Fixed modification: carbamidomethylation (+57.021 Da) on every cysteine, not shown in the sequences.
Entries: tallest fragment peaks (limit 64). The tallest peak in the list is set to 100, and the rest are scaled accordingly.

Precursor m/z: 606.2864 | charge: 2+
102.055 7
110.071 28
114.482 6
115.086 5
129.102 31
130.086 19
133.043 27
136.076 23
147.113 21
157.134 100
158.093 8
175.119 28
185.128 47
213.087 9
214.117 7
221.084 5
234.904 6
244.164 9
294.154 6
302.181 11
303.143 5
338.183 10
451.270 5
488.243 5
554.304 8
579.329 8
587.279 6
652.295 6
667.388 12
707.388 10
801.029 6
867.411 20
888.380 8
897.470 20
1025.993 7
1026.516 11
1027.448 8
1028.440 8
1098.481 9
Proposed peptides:
1. LACCQQIYR (99%)
Mods: only the fixed ones; Elemental formula: C50H82N16O15S2; Precursor error: -0.4 ppm; Explained intensity: 53%; Bond coverage: 8 of 8; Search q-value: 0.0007; Measured neutral mass: 1210.558 Da; Order taken from the database: none
Fragment annotation:
133.043 imm C(cam)
136.076 imm Y
157.134 a(2)
158.093 y(1)-NH3
175.119 y(1)
185.128 b(2)
338.183 y(2)
451.270 y(3)
579.329 y(4)
707.388 y(5)
867.411 y(6)
1027.448 y(7)
1098.481 y(8)

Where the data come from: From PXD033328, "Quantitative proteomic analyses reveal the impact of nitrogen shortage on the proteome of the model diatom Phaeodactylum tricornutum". Derived from Phaeodactylum tricornutum. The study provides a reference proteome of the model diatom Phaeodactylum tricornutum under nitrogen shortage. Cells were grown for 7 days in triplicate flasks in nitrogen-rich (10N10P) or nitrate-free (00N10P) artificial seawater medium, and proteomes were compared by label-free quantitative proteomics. Experimental condition: strain: Pt1 CCMP2561; material: cells; time: 7 days. Enzyme: trypsin. These are HCD spectra acquired on Q Exactive HF.